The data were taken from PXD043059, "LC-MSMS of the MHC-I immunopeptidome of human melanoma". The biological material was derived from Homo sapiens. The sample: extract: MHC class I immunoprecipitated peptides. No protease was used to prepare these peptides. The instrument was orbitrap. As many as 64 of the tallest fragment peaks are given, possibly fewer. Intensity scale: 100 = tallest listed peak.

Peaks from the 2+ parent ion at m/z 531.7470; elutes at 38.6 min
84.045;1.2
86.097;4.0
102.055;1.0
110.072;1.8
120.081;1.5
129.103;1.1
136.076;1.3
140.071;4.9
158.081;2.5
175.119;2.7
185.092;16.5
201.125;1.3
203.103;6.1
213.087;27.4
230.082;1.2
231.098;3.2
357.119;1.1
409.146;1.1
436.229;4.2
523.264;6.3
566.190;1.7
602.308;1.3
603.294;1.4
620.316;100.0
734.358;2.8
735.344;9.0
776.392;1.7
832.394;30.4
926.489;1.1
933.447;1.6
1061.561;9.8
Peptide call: ETPDPSGGFR
Confidence: near certain
Intensity explained: 85%; Bond coverage: 7 of 9; Source protein: Serine/threonine-protein kinase Nek9 (NEK9, Q8TD19); Location: 770-779; Species: Homo sapiens; Order taken from the database: G7-F9
Identified fragments: y1 +R at 175.119, y4 +GGF at 436.229, y5 +S at 523.264, y6 +P at 620.316, y7 +D at 735.344, y8 +P at 832.394, y9 +T at 933.447, b2 +ET at 231.098, y6-H2O at 602.308, y6-NH3 at 603.294, b2-H2O at 213.087, a1 at 102.055, a2 at 203.103, PS internal at 185.092, imm(E-H2O) at 84.045, imm(F) at 120.081